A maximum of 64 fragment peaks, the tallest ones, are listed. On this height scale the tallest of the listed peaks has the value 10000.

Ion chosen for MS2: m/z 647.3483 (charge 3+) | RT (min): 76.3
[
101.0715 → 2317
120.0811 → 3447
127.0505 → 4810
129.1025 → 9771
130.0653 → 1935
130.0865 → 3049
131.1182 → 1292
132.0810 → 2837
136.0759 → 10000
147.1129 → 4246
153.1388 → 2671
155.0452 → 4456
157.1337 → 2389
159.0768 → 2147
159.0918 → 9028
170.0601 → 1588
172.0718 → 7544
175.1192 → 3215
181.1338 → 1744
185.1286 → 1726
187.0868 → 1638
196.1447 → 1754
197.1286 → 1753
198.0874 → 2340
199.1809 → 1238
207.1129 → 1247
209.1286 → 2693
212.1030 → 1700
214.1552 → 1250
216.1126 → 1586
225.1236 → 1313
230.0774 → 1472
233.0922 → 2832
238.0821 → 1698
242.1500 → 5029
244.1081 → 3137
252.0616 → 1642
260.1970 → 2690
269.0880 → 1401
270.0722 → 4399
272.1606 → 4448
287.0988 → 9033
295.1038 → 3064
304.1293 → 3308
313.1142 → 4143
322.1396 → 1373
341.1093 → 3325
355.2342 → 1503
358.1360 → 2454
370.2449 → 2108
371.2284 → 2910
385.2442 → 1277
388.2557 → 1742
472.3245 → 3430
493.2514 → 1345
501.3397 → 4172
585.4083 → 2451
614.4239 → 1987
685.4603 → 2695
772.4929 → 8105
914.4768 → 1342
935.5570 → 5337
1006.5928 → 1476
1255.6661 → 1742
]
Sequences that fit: {"LGWEAKPNEDSQIALLR": "90%"}
PTMs: none
Chemical formula: C86H138N24O27
Precursor mass error: +3.5 ppm
Backbone bonds with an ion: 4 of 16
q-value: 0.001
Taxon: Brugia malayi
Observed mass: 1939.023 Da
Order not shown by the fragments: L1-K6, P7-Q12, A14-L16
Marked peaks:
[
101.0715 → 2317 = immonium Q
120.0811 → 3447 = ?
127.0505 → 4810 = ?
129.1025 → 9771 = ?
130.0653 → 1935 = ?
130.0865 → 3049 = ?
131.1182 → 1292 = ?
132.0810 → 2837 = ?
136.0759 → 10000 = ?
147.1129 → 4246 = ?
153.1388 → 2671 = ?
155.0452 → 4456 = ?
157.1337 → 2389 = ?
159.0768 → 2147 = ?
159.0918 → 9028 = immonium W
170.0601 → 1588 = ?
172.0718 → 7544 = ?
175.1192 → 3215 = y1
181.1338 → 1744 = ?
185.1286 → 1726 = ?
187.0868 → 1638 = ?
196.1447 → 1754 = ?
197.1286 → 1753 = ?
198.0874 → 2340 = ?
199.1809 → 1238 = ?
207.1129 → 1247 = ?
209.1286 → 2693 = ?
212.1030 → 1700 = ?
214.1552 → 1250 = ?
216.1126 → 1586 = ?
225.1236 → 1313 = ?
230.0774 → 1472 = ?
233.0922 → 2832 = ?
238.0821 → 1698 = ?
242.1500 → 5029 = ?
244.1081 → 3137 = ?
252.0616 → 1642 = ?
260.1970 → 2690 = ?
269.0880 → 1401 = ?
270.0722 → 4399 = ?
272.1606 → 4448 = ?
287.0988 → 9033 = ?
295.1038 → 3064 = ?
304.1293 → 3308 = ?
313.1142 → 4143 = ?
322.1396 → 1373 = ?
341.1093 → 3325 = ?
355.2342 → 1503 = ?
358.1360 → 2454 = ?
370.2449 → 2108 = ?
371.2284 → 2910 = ?
385.2442 → 1277 = ?
388.2557 → 1742 = ?
472.3245 → 3430 = y4
493.2514 → 1345 = ?
501.3397 → 4172 = ?
585.4083 → 2451 = y5
614.4239 → 1987 = ?
685.4603 → 2695 = ?
772.4929 → 8105 = ?
914.4768 → 1342 = ?
935.5570 → 5337 = ?
1006.5928 → 1476 = ?
1255.6661 → 1742 = y11
]
Looks chimeric with: GNDAYSAILQIK (2+, m/z 646.85): y1 (147.1129); b2 (172.0718); y2 (260.1970); b3 (287.0988); b4 (358.1360); y3 (388.2557); y4 (501.3397); y5 (614.4239); y6 (685.4603); y7 (772.4929); y8 (935.5570); y9 (1006.5928)

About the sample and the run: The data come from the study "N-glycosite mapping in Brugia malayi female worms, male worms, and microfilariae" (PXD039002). The sample was obtained from Brugia malayi. Conditions of this sample: material: microfilariae; time: microfilariae; treatment: PNGase F deglycosylation in 18O water; extract: total tryptic peptides (no enrichment). The protein sample was treated with trypsin for digestion. Spectra were acquired by HCD fragmentation; the instrument was Q Exactive.